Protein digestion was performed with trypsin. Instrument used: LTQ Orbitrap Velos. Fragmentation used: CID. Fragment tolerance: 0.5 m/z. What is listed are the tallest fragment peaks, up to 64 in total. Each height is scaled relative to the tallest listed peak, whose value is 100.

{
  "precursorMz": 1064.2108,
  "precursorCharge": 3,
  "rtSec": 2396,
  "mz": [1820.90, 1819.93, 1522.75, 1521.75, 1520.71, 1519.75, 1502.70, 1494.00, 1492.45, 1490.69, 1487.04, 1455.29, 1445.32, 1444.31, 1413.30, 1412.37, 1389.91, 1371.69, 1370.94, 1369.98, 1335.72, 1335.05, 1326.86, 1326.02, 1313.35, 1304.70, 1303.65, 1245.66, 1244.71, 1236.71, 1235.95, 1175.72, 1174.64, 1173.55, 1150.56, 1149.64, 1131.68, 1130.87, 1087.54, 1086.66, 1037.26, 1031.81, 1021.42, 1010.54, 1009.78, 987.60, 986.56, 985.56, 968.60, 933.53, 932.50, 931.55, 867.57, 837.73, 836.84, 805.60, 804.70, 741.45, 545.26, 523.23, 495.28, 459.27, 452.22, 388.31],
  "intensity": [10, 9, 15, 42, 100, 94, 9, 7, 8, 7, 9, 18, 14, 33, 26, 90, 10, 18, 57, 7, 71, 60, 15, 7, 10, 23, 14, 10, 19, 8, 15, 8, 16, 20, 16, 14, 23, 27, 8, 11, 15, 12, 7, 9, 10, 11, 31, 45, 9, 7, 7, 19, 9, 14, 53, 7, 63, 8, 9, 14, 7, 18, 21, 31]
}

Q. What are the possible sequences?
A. [iTRAQ8plex]-M[Oxidation]APTPIPTRSPSDSSTASTPITEQIER
Match probability: 99%

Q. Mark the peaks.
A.
545.26	y4+
388.31	y6++
985.56	y8+
1086.66	y9+
1173.55	y10+
1244.71	y11+
1519.75	y14+
1031.81	y19++
1130.87	y21++
1235.95	y23++
1335.05	y25++
452.22	b1+
523.23	b2+
931.55	b6+
836.84	b13++
1009.78	b17++
1444.31	b25++
968.60	y8-NH3+
1502.70	y14-NH3+
495.28	a2+
932.50	b6+ 13C
986.56	y8+ 13C
1087.54	y9+ 13C
1174.64	y10+ 13C
1245.66	y11+ 13C
1520.71	y14+ 13C

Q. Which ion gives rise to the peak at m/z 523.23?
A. What appears at m/z 523.23 is b2+, namely the first 2 residues (MA), charge 1+.